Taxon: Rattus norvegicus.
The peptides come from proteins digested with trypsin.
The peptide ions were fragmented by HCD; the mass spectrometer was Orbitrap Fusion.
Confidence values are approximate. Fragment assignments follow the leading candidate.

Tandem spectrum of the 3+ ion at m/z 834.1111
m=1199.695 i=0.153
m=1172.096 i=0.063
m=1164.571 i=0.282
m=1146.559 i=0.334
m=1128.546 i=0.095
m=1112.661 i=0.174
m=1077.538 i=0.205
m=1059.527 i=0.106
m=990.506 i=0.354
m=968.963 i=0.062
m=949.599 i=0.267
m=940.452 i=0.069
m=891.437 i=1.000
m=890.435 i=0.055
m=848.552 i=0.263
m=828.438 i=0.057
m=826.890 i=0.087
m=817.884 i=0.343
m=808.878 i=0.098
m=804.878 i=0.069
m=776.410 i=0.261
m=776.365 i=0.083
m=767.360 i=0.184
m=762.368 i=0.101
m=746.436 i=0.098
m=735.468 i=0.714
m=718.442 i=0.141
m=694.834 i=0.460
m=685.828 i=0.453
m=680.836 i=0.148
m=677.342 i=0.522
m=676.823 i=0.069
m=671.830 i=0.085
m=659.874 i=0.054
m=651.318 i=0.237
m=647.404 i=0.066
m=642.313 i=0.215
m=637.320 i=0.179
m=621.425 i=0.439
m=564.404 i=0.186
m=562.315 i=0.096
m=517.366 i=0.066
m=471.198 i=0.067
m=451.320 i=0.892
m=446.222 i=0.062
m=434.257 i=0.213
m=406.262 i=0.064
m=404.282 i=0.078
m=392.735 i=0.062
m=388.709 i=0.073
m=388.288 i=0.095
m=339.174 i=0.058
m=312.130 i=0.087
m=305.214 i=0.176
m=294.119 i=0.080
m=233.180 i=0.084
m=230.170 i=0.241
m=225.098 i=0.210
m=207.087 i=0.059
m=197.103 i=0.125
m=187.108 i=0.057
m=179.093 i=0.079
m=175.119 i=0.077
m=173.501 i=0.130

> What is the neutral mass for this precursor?
2499.311 Da, calculated as (m/z − 1.00728) × 3.

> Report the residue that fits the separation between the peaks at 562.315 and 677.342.
The step is 115.027; aspartate (D) has residue mass 115.027 and matches it.

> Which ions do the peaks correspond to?
y(1) 451.320 | y(2) 564.404 | y(3) 621.425 | y(4) 735.468 | y(5) 848.552 | y(6) 949.599 | y(7) 1112.661 | y(8) 1199.695 | b(1) 434.257 | b(2) 562.315 | b(3) 677.342 | b(4) 776.410 | b(5) 891.437 | b(6) 990.506 | b(7) 1077.538 | b(8) 1164.571 | b(9)++ 651.318 | b(10)++ 694.834 | b(11)++ 776.365 | b(12)++ 826.890 | b(14)++ 940.452 | b(15)++ 968.963 | y(4)-NH3 718.442 | y(9)-H2O++ 659.874 | b(7)-H2O 1059.527 | b(8)-H2O 1146.559 | b(9)-H2O++ 642.313 | b(10)-H2O++ 685.828 | b(11)-H2O++ 767.360 | b(12)-H2O++ 817.884 | a(1) 406.262 | p-NH3+++ 828.438 | VS internal 187.108 | SH-CO internal 197.103 | SH-H2O internal 207.087 | SH internal 225.098 | SSH-H2O internal 294.119 | SSH internal 312.130 | cleaved tag 305.214

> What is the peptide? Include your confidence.
[TMTpro]-EQDVDVSSHSYTINGLK[TMTpro], probability 0.99

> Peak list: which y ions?
y1, y2, y3, y4, y5, y6, y7 and y8.